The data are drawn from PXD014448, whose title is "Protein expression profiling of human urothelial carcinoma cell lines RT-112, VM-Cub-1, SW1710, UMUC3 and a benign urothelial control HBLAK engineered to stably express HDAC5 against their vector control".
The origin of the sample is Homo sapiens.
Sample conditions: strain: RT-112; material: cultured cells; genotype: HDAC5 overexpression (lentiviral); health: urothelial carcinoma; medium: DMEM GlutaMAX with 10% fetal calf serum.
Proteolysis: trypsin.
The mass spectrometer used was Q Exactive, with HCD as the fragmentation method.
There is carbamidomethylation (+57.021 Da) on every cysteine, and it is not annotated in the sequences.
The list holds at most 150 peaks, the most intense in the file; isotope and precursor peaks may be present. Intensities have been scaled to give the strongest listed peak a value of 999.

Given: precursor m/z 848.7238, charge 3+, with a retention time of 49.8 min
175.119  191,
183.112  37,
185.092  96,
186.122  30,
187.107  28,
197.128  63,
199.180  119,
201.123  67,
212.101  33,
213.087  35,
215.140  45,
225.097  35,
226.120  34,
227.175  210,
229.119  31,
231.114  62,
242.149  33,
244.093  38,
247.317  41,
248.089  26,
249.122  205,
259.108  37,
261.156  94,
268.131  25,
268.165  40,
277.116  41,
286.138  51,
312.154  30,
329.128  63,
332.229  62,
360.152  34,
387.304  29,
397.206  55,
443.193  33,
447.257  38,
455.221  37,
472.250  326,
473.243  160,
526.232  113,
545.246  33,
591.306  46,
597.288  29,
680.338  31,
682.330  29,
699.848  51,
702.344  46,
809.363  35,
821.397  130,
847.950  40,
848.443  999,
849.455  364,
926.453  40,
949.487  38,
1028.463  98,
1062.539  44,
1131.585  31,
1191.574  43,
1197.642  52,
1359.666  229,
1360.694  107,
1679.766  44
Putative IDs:
#1 EFTTTVVSCCPAELQTEGSN[+0.9840]GKK	0.90
Theoretical neutral mass: 2543.1520 Da
Matched intensity: 20%
Bond coverage: 8 of 22
Source protein: Alanyl-tRNA editing protein Aarsd1 (AARSD1, Q9BTE6)
Organism: Homo sapiens
Observed mass: 2543.150 Da
Order taken from the database: E1-F2, T3-C10, P11-A12, L14-Q15, T16-E17, G18-S19, G21-K23
Annotation:
332.229 → y3
447.257 → y4
591.306 → y6
821.397 → y8
1062.539 → y10
1191.574 → y11
1359.666 → y13
680.338 → y13(2+)
277.116 → b2
702.344 → y7-H2O
259.108 → b2-H2O
360.152 → b3-H2O
249.122 → a2
329.128 → internal CPA